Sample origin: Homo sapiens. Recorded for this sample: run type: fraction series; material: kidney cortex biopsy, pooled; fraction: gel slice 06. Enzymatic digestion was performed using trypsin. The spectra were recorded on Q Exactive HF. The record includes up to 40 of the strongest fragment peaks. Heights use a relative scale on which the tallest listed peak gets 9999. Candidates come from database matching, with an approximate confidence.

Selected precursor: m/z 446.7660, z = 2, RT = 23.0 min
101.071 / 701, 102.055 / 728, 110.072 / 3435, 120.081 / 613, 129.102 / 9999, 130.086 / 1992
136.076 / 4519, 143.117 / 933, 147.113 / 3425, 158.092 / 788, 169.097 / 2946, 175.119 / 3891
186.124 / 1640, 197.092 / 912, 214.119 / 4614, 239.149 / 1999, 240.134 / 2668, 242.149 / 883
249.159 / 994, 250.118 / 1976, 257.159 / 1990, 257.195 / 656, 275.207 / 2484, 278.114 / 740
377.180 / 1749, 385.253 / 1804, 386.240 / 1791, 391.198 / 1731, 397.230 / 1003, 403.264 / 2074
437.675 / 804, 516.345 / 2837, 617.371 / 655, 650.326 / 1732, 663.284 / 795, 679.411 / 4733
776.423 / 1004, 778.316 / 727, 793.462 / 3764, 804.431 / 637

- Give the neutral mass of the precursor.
  The value is 891.517 Da, the product of (m/z − 1.00728) and 2.

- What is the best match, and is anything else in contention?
  VNYLQKK
Confidence: 0.99
Runners-up: none close

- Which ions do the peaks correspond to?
  101.071 is Q immonium, 129.102 is y1-H2O, 130.086 is y1-NH3, 136.076 is Y immonium, 147.113 is y1, 186.124 is a2, 197.092 is b2-NH3, 214.119 is b2, 242.149 is internal-LQ, 250.118 is internal-NY-CO, 257.159 is internal-QK, 257.195 is y2-H2O, 275.207 is y2, 278.114 is internal-NY, 377.180 is b3, 385.253 is y3-H2O, 386.240 is y3-NH3, 391.198 is internal-NYL, 397.230 is y6^2+, 403.264 is y3, 516.345 is y4, 679.411 is y5, 776.423 is y6-NH3, 793.462 is y6

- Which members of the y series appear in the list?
  y1, y2, y3, y4, y5 and y6.

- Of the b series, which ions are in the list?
  b2 and b3.

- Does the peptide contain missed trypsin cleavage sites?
  Yes; the enzyme missed 1, after K6.

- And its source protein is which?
  Long-chain fatty acid transport protein 2 (SLC27A2, O14975), residues 384 to 390.